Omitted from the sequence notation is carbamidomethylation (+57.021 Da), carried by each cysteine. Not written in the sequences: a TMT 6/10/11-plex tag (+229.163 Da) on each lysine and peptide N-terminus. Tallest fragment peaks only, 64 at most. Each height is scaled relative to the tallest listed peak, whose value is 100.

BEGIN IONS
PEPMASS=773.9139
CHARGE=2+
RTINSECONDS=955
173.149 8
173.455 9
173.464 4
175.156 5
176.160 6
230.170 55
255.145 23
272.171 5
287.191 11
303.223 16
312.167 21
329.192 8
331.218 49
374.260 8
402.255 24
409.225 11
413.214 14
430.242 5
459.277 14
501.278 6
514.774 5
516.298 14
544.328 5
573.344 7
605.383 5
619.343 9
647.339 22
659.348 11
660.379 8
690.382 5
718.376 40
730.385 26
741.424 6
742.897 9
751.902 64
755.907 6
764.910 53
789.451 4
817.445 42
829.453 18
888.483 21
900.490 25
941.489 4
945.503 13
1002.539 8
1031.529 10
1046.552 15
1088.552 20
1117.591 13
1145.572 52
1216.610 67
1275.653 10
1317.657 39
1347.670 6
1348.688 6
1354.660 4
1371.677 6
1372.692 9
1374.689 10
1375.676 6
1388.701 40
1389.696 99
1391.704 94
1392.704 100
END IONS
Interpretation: TAGGMAVAGTATGPR
Reliability: 99%
Modified residues: only the fixed ones
Calculated mass: 1545.8136 Da
Precursor error: -0.2 ppm
Intensity explained: 55%
Cleavages seen: 13 of 14
Source protein: Golgi-associated RAB2 interactor protein 3 (GARIN3, Q8TC56)
Location: 265-279
Stretches of unproven order: P14-R15
Ions assigned:
- cleaved tag, 230.170
- y2-17, 255.145
- y2, 272.171
- a1, 303.223
- y3-17, 312.167
- y3, 329.192
- b1, 331.218
- a2, 374.260
- b2, 402.255
- y4-17, 413.214
- y4, 430.242
- b3, 459.277
- y5, 501.278
- b4, 516.298
- a5, 619.343
- b5, 647.339
- y7, 659.348
- a6, 690.382
- b6, 718.376
- y8, 730.385
- precursor-18(2+), 764.910
- a7, 789.451
- b7, 817.445
- y9, 829.453
- b8, 888.483
- y10, 900.490
- b9, 945.503
- y11, 1031.529
- b10, 1046.552
- y12, 1088.552
- b11, 1117.591
- y13, 1145.572
- y14, 1216.610
- b13, 1275.653

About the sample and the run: In terms of species, the sample is from Homo sapiens. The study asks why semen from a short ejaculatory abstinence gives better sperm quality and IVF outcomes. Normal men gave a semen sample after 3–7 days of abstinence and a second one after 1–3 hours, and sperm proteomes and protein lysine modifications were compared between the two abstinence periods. enzyme=trypsin. Data were collected with HCD fragmentation on Orbitrap Fusion.